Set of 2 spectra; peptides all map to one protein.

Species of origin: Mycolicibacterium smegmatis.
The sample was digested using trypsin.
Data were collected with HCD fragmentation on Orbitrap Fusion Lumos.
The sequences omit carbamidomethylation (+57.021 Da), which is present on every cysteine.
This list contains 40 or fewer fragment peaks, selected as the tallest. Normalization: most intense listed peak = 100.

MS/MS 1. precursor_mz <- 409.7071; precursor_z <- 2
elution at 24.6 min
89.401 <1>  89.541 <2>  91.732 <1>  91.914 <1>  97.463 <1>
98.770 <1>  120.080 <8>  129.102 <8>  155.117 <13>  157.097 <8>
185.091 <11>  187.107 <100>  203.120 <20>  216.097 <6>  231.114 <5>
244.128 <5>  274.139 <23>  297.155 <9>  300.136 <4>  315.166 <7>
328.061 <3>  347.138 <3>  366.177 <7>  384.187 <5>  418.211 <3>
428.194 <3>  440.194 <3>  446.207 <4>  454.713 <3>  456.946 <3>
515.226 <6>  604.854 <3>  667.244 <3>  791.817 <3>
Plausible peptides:
1. VMSAGVSPA (0.98)
What each peak is:
187.11,y2
274.14,y3
203.12,a2
185.09,int SP
157.10,int GV
129.10,int GV-CO
315.17,int SAGV
216.10,int SAG
231.11,b2
244.13,int GVS
446.21,b5
300.14,b3-H2O
347.14,int MSAG
418.21,a5
428.19,b5-H2O

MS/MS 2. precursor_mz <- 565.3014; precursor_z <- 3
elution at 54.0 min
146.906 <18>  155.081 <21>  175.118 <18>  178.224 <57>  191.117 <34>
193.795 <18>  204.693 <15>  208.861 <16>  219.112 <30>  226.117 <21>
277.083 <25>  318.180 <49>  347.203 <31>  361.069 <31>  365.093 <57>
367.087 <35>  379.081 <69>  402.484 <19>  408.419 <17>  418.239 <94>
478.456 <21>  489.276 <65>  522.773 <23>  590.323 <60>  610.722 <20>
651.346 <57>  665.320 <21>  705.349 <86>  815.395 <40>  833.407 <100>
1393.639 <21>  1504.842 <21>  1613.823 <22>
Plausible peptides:
1. FAVYIGPLGADTAATAR (0.99)
What each peak is:
833.41,y9
418.24,y4
705.35,y7
489.28,y5
590.32,y6
651.35,b6
318.18,b3
815.40,y9-H2O
191.12,a2
347.20,y3
219.11,b2
155.08,int GP
175.12,y1

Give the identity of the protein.
Uncharacterized protein MSMEG_4692/MSMEI_4575 (MSMEG_4692, A0R1B5).

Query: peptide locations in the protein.
FAVYIGPLGADTAATAR (66-82), VMSAGVSPA (149-157).

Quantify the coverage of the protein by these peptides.
26 of 157 residues, which is 17%.